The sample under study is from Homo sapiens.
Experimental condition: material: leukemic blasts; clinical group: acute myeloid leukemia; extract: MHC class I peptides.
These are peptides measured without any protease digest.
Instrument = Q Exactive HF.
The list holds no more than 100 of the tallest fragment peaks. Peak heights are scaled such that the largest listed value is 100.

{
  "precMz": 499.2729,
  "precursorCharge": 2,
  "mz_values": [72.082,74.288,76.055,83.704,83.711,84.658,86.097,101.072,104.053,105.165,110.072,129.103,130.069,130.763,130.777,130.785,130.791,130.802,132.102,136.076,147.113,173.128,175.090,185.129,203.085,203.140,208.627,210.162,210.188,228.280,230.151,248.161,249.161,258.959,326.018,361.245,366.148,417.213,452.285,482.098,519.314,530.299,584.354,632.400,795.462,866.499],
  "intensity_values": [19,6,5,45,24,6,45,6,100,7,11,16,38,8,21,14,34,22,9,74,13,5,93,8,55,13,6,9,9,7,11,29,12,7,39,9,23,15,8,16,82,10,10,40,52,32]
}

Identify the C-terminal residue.
K = lysine.

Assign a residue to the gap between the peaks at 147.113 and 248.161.
The residue matching the gap of 101.048 is threonine (T), residue mass 101.048.

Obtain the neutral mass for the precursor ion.
The m/z less the proton mass (1.00728), all multiplied by 2, is 996.531 Da.

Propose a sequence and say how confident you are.
1. MAYLGTITK [99%]

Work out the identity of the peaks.
147.113 = y1, 248.161 = y2, 361.245 = y3, 519.314 = y5, 632.400 = y6, 795.462 = y7, 866.499 = y8, 203.085 = b2, 366.148 = b3, 129.103 = y1-H2O, 230.151 = y2-H2O, 175.090 = a2, 86.097 = Imm-L/I, 104.053 = Imm-M, 136.076 = Imm-Y

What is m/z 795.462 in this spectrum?
The peak at m/z 795.462 is assigned to y7, which represents the last 7 residues (YLGTITK), charge 1+.

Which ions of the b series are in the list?
b2 and b3.